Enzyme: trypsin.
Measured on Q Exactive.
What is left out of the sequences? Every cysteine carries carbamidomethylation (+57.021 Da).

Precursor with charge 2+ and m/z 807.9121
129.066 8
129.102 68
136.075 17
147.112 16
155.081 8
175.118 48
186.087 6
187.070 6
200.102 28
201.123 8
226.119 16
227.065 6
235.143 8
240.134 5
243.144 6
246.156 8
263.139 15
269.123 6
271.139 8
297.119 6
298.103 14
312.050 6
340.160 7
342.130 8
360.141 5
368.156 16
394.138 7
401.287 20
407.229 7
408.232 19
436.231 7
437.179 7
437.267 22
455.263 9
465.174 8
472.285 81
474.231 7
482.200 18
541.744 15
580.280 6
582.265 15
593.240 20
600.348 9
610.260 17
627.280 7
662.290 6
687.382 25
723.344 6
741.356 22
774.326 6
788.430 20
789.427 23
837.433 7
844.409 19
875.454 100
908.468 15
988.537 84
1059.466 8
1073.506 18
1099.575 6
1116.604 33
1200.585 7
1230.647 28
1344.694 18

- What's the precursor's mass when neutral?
  From (m/z − 1.00728) × 2 we get 1613.810 Da.

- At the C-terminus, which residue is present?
  R, arginine.

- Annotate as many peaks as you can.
  175.118 y1 +R; 472.285 y4 +PSL; 600.348 y5 +Q; 687.382 y6 +S; 788.430 y7 +T; 875.454 y8 +S; 988.537 y9 +L; 1116.604 y10 +Q; 1230.647 y11 +N; 1344.694 y12 +N; 129.066 b2 +AG; 200.102 b3 +A; 271.139 b4 +A; 627.280 b7 +NNQ; 455.263 y4-NH3; 1099.575 y10-NH3; 368.156 b5-NH3; 482.200 b6-NH3; 610.260 b7-NH3; 723.344 b8-NH3; 243.144 a4; 186.087 int AN; 201.123 int LS; 226.119 int QP

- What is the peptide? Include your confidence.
  AGAANNQLSTSQPSLR
Confidence: very strong